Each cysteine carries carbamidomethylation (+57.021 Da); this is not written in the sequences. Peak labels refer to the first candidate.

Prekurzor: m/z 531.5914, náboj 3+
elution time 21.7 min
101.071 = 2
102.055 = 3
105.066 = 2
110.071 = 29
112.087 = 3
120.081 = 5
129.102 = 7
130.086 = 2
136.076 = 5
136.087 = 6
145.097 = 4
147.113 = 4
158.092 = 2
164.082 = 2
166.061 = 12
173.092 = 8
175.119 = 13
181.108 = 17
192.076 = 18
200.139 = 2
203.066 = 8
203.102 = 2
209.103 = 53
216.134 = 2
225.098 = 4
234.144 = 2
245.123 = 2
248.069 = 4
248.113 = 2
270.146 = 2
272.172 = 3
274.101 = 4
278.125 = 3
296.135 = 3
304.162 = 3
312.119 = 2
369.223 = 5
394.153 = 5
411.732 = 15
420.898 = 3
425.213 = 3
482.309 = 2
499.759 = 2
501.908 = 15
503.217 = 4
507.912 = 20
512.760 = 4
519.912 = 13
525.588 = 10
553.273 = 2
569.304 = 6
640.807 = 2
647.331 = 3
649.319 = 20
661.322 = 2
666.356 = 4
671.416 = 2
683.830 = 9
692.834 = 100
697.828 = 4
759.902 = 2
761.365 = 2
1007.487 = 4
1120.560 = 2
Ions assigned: [(175.12, "y1 +R"), (425.21, "y3 +YS"), (553.27, "y4 +Q"), (666.36, "y5 +L"), (411.73, "y6++ +R"), (512.76, "y8++ +SD"), (569.30, "y9++ +L"), (649.32, "y10++ +C"), (692.83, "y11++ +S"), (761.37, "y12++ +H"), (507.91, "y12+++"), (209.10, "b2 +AH"), (296.14, "b3 +S"), (158.09, "y1-NH3"), (245.12, "y2-NH3"), (1007.49, "y8-NH3"), (640.81, "y10-NH3++"), (683.83, "y11-H2O++"), (278.13, "b3-H2O"), (181.11, "a2"), (525.59, "prec-H2O+++"), (203.07, "SD internal"), (225.10, "HS internal"), (248.07, "SC internal"), (101.07, "Q immonium"), (110.07, "H immonium"), (112.09, "R-NH3 immonium"), (136.08, "Y immonium")]
Candidate peptides: {"AHSCLSDRLQYSR": "confident"}
Mods: only the fixed ones
Formula: C65H105N23O22S
Calculated monoisotopic mass: 1591.7525 Da
Matched intensity: 69%
From protein: L-amino-acid oxidase (IL4I1, Q96RQ9)
Protein positions: 249-261
Measured neutral mass: 1591.752 Da
Stretches of unproven order: S6-D7, Y11-S12

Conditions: Biological source: Homo sapiens. Recorded for this sample: material: ejaculated spermatozoa. The protease used was trypsin. Peptides were fragmented with HCD.